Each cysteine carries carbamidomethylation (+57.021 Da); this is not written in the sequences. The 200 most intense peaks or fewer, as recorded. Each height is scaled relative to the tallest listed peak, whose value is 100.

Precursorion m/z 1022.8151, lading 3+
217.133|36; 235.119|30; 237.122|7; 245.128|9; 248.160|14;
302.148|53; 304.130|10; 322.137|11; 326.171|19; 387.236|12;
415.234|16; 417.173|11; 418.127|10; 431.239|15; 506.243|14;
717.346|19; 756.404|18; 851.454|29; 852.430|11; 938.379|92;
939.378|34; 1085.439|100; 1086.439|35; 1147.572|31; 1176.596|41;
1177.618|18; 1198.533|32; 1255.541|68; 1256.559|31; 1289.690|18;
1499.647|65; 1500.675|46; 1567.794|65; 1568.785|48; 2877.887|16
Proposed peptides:
1. YTGVPHPVPLDLYDPFGLFGEMDEETK	highly likely
Chemical formula: C142H204N30O44S
Error: -4.4 ppm
Backbone bonds with an ion: 11 of 26
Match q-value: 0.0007
Protein: Chlorophyll a-b binding protein, chloroplastic (PANT1444_LOCUS7748, A0A7S0EGL1)
Residues: 287-313
Taxon: Phaeocystis antarctica
Fragment assignments: y2 = 248.160, y4 = 506.243, y8 = 938.379, y9 = 1085.439, y10 = 1198.533, y11 = 1255.541, y13 = 1499.647, b3 = 322.137, b8 = 851.454, b11 = 1176.596, b12 = 1289.690, b14 = 1567.794, b3-H2O = 304.130, a2 = 237.122, internal PF-CO = 217.133, internal PH = 235.119, internal PF = 245.128, internal PFG = 302.148, internal PLD = 326.171, internal PFGL = 415.234, internal DPFG = 417.173, internal VPHP = 431.239, internal PLDLYD = 717.346, y8 M+1 = 939.378, y9 M+1 = 1086.439, b14 M+1 = 1568.785

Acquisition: The biological material was derived from Phaeocystis antarctica. Digestion protease: trypsin. Run on Q Exactive.